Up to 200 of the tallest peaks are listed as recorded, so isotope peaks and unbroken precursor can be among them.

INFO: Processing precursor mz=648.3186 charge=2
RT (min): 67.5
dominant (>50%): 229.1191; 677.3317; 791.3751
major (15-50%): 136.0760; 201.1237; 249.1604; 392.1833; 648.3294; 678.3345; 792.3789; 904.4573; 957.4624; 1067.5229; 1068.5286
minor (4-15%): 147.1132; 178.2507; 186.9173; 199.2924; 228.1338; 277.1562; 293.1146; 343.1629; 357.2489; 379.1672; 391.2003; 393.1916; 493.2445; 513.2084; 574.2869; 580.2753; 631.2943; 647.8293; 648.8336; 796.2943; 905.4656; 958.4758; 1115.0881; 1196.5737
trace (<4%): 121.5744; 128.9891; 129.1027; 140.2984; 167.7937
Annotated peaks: 147.1132 [y1 +K], 493.2445 [y4 +C(cam)SV], 580.2753 [y5 +S], 677.3317 [y6 +P], 791.3751 [y7 +N], 904.4573 [y8 +L], 1067.5229 [y9 +Y], 1196.5737 [y10 +E], 229.1191 [b2 +VE], 392.1833 [b3 +Y], 129.1027 [y1-18], 201.1237 [a2], 228.1338 [internal-LN], 249.1604 [internal-YL-28], 277.1562 [internal-YL], 293.1146 [internal-EY], 391.2003 [internal-YLN], 136.0760 [imm Y], 678.3345 [y6 iso1], 792.3789 [y7 iso1], 905.4656 [y8 iso1], 1068.5286 [y9 iso1]
Match: VEYLNPSC(cam)SVK
Conf.: very strong, 99%
Mods: carbamidomethylation on C8; Formula: C56H90N14O19S; Calculated monoisotopic mass: 1294.6227 Da; Mass error: -0.1 ppm; Explained intensity: 78%; Bonds covered: 8 of 10; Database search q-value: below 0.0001; Taxon: Caenorhabditis elegans

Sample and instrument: The specimen is from Caenorhabditis elegans. Recorded for this sample: material: whole body; genotype: wild type; treatment: Escherichia coli OP50 (control); time: 12 h post L4 (young adult); medium: peptone-free medium plates. Proteins were subjected to digestion with trypsin. Instrument and fragmentation method: Orbitrap Fusion Lumos, HCD.